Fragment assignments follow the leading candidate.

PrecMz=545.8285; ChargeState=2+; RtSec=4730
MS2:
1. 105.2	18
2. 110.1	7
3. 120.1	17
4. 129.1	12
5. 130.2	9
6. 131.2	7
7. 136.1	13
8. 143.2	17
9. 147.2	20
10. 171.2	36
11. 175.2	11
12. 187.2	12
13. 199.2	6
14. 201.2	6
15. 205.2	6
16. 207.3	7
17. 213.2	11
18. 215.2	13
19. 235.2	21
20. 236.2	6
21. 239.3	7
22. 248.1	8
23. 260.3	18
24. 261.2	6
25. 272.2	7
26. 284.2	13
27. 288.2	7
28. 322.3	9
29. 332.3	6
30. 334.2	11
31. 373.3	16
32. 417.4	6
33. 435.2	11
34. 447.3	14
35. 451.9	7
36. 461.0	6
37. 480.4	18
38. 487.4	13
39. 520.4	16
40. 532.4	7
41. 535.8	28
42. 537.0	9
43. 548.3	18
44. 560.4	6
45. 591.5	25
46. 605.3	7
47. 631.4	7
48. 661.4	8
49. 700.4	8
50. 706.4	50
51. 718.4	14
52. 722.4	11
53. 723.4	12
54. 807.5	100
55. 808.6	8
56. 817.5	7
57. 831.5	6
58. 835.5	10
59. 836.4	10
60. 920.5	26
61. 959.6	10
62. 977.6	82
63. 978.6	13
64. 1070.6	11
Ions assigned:
mz,ion
147.2,y1 +K
260.3,y2 +I
373.3,y3 +L
520.4,y4 +F
591.5,y5 +A
706.4,y6 +D
807.5,y7 +T
920.5,y8 +L
461.0,y8++
977.6,y9 +G
171.2,b2 +LG
284.2,b3 +L
718.4,b7
831.5,b8 +L
129.1,y1-H2O
451.9,y8-H2O++
959.6,y9-H2O
700.4,b7-H2O
143.2,a2
120.1,immonium F
808.6,y7 isotope
978.6,y9 isotope
Putative peptide: LGLTDAFLIK
Certainty: very high
Runners-up: -
Modified residues: none | Mass error: -0.9 ppm | Share of listed intensity explained: 55% | Cleavages seen: 9 of 9 | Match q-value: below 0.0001 | Measured neutral mass: 1089.642 Da

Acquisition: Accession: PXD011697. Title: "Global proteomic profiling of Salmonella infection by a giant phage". Source species: Salmonella phage SPN3US. Experimental condition: material: cells; medium: M9CA medium with glucose. Digested with trypsin. Run on Orbitrap Fusion Lumos. Fragments were measured at unit resolution, so match them within 0.5 m/z.